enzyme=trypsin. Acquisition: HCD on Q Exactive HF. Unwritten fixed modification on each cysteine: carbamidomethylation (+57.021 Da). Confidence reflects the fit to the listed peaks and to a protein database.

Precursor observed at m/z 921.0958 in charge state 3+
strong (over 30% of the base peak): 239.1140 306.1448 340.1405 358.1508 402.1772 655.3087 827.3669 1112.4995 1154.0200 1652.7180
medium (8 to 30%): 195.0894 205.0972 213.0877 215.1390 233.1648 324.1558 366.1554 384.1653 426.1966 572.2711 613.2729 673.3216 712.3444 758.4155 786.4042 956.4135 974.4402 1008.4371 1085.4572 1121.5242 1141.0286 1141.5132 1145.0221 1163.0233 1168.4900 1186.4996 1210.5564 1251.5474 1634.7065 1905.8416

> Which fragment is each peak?
b2 239.1140
y3-H2O 306.1448
b21-H2O²⁺ 1154.0200
b3 402.1772
b15 1652.7180
b20²⁺ 1112.4995
b8 827.3669
b21²⁺ 1163.0233
int(PPTFE) 572.2711
int(PPTFET) 673.3216
int(FG) 205.0972
b7 712.3444
b9 956.4135
b22-H2O²⁺ 1210.5564
b10 1085.4572
y3 324.1558
b18²⁺ 974.4402
int(TI) 215.1390
b15-H2O 1634.7065
b11-H2O 1168.4900
b3-H2O 384.1653
b11 1186.4996
b6 613.2729
int(PGGVD) 426.1966

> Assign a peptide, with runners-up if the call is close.
HTYPGGVDEETIESHPPTFETLFGT [99%]